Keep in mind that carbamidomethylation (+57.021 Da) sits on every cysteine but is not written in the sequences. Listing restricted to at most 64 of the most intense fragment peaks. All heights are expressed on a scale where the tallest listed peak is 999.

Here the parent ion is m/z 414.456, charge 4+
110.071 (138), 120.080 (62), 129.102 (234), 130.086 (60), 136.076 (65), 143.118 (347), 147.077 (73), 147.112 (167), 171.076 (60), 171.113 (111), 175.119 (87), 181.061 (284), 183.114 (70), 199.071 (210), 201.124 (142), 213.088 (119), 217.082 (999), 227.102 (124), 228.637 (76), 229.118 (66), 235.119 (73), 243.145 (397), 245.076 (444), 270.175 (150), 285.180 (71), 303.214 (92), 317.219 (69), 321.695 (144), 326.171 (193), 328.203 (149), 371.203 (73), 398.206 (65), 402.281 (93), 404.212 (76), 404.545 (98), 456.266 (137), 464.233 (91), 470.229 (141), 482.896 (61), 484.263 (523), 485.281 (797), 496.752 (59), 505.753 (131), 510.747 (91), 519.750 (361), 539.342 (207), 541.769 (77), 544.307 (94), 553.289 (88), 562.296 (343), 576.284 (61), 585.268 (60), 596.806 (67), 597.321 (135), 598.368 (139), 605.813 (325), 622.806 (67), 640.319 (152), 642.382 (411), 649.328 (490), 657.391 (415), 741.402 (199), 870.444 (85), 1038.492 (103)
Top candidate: IDESSLT[Dehydrated]GESDHVRK
Posterior probability: 90%
Molecular formula: C68H111N21O27 | Bond coverage: 12 of 14 | Order not shown by the fragments: I1-D2, S10-D11
Fragment assignments: 110.071 (imm(H)); 129.102 (y1-H2O); 130.086 (y1-NH3); 147.112 (y1); 201.124 (a2); 229.118 (b2); 270.175 (y4²⁺); 303.214 (y2); 371.203 (y6²⁺); 402.281 (y3); 404.212 (y11³⁺); 404.545 (y11³⁺ 13C); 464.233 (y8²⁺); 496.752 (y9-H2O²⁺); 505.753 (y9²⁺); 539.342 (y4); 553.289 (y10-H2O²⁺); 562.296 (y10²⁺); 596.806 (y11-H2O²⁺); 605.813 (y11²⁺); 640.319 (y12-H2O²⁺); 649.328 (y12²⁺); 741.402 (y6); 870.444 (y7)

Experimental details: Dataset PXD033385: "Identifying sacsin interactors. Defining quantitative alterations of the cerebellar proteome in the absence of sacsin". The study covers Homo sapiens and Mus musculus. The digestion used trypsin. Dissociation method: HCD.